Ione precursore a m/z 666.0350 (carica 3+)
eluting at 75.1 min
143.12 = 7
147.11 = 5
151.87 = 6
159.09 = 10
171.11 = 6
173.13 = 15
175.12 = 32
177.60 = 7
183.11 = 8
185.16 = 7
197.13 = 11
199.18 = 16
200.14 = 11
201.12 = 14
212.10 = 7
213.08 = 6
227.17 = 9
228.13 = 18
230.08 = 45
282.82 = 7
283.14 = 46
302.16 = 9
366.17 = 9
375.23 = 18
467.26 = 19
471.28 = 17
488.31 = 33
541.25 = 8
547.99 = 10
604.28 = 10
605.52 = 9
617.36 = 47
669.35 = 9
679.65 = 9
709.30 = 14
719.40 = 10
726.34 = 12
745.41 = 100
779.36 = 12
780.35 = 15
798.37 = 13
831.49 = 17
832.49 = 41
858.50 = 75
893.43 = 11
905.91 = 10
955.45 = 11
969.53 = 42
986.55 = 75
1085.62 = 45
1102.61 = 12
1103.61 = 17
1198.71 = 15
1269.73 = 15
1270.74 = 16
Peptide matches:
1. DNTPNAIAIVQLQELSLR via the M+1 peak (strong)
Modified residues: none
Elemental formula: C86H147N25O29
Calculated monoisotopic mass: 1994.0797 Da
Explained intensity: 72%
Backbone bonds with an ion: 11 of 17
Neutral mass: 1995.083 Da (M+1 peak)
Order taken from the database: D1-N2, T3-I7, S16-L17
Peak labels: 745.41 = y6 | 858.50 = y7 | 986.55 = y8 | 617.36 = y5 | 283.14 = internal-PNA | 1085.62 = y9 | 230.08 = b2 | 969.53 = y8-NH3 | 488.31 = y4 | 175.12 = y1 | 467.26 = internal-PNAIA | 375.23 = y3 | 228.13 = internal-VQ | 471.28 = y4-NH3 | 1270.74 = y11 iso1 | 1198.71 = y10 | 780.35 = b8-NH3 | 1269.73 = y11 | 173.13 = internal-LS-CO | 201.12 = internal-LS | 709.30 = b7-NH3 | 779.36 = b8-H2O | 726.34 = b7 | 200.14 = internal-VQ-CO | 893.43 = b9-NH3 | 183.11 = internal-LS-H2O | 212.10 = internal-PN

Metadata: The sample material stems from Homo sapiens. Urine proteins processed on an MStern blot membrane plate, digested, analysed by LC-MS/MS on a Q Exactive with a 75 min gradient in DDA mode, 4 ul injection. Conditions of this sample: material: urine; method: MStern blot, Q Exactive, 75 min gradient, DDA. The digesting enzyme was trypsin. Fragmentation was done with HCD.